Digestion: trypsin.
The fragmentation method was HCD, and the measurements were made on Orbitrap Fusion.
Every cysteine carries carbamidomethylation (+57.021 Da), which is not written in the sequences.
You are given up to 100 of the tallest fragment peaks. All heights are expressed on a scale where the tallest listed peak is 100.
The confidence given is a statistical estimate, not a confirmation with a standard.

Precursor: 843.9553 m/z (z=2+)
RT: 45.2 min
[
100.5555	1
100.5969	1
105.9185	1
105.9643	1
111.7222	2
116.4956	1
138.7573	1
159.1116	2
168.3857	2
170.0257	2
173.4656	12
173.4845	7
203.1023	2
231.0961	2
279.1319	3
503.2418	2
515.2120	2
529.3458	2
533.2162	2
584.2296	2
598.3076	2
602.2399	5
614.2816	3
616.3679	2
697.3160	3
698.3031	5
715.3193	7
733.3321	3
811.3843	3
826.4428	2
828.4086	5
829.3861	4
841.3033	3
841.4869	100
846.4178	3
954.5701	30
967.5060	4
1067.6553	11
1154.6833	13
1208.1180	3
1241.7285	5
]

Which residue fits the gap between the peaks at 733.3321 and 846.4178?
The match is leucine or isoleucine (L/I): gap 113.0857, residue mass 113.0841.

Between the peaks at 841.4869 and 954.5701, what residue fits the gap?
A difference of 113.0832 is observed; it matches leucine or isoleucine (L/I), residue mass 113.0841.

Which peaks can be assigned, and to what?
203.1023,a2
231.0961,b2
515.2120,b5-H2O
529.3458,y4
533.2162,b5
602.2399,b6-H2O
616.3679,y5
715.3193,b7-H2O
733.3321,b7
828.4086,b8-H2O
829.3861,b8-NH3
841.4869,y7
846.4178,b8
954.5701,y8
1067.6553,y9
1154.6833,y10
1241.7285,y11

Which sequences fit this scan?
TETNSSIIPQSLLQR
Chance of being right: 99%

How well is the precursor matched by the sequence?
The calculated m/z comes out at 843.9547, for an error of +0.7 ppm.

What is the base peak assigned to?
The identity of the m/z 841.4869 peak is y7: the last 7 residues (PQSLLQR), charge 1+.

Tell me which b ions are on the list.
b2, b5, b7 and b8.

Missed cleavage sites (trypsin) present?
No missed cleavages.